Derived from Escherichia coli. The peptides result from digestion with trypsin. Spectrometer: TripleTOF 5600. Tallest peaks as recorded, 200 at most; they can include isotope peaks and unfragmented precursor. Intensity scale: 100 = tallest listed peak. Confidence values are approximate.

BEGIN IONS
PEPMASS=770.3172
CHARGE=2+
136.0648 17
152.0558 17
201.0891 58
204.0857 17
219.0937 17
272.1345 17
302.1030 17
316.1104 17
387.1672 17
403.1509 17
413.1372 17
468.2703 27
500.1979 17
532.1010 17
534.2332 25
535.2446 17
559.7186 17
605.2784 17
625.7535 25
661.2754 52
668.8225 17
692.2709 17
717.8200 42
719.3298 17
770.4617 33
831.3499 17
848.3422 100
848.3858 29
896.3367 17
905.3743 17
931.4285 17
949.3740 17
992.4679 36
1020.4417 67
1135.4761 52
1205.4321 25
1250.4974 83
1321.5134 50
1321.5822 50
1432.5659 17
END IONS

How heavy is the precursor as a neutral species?
1538.620 Da, calculated as (m/z − 1.00728) × 2.

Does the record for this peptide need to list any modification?
Modifications to report: none.

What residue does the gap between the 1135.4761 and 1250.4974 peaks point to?
gap=115.0213; residue=aspartate (D); residue mass=115.0269

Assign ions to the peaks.
ion	m/z
y2 +EA	219.0937
y7	692.2709
b2 +RD	272.1345
b3 +D	387.1672
b4 +F	534.2332
b5 +A	605.2784
b7 +NE	848.3422
b9 +TA	1020.4417
b10 +D	1135.4761
b11 +D	1250.4974
b11^2+	625.7535
b12 +A	1321.5134
b12^2+	661.2754
y2-H2O	201.0891
b10-NH3^2+	559.7186
b13-H2O	1432.5659
int(TADD)	403.1509

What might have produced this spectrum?
- RDDFANETADDAEA	very strong

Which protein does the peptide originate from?
Small ribosomal subunit protein bS6 (rpsF, P0A4D1), residues 113 to 126.

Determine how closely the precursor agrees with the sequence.
Theoretical m/z 770.3133; mass error +5.0 ppm.